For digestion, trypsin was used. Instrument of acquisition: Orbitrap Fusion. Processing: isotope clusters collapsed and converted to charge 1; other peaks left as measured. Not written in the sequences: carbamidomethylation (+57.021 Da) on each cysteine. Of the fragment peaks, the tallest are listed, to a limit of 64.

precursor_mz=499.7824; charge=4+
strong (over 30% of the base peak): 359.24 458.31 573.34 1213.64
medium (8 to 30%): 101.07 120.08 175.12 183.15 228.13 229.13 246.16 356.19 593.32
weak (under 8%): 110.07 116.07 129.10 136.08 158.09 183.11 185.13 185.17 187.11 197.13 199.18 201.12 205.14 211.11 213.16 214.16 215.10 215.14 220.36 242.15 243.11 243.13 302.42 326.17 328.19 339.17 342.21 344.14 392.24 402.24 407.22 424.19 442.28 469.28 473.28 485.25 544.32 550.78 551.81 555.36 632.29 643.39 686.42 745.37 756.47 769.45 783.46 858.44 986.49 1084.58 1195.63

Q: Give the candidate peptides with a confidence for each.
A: LNQILAHHTGQPLDVIAR, 0.99

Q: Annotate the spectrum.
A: y1 at 175.12; y2 at 246.16; y3 at 359.24; y4 at 458.31; y5 at 573.34; y6 at 686.42; y7 at 783.46; y7(2+) at 392.24; b2 at 228.13; b3 at 356.19; b4 at 469.28; b11 at 1213.64; y1-NH3 at 158.09; y2-NH3 at 229.13; y3-NH3 at 342.21; b2-NH3 at 211.11; b3-NH3 at 339.17; b11-H2O at 1195.63; LA internal at 185.13; VI-CO internal at 185.17; DV-CO internal at 187.11; VI internal at 213.16; DV internal at 215.10; NQ internal at 243.11; PLD internal at 326.17; LDV internal at 328.19; HTGQ internal at 424.19; immonium Q at 101.07; immonium H at 110.07

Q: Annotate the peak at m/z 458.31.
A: m/z 458.31 corresponds to y4, i.e. the last 4 residues (VIAR), charge 1+.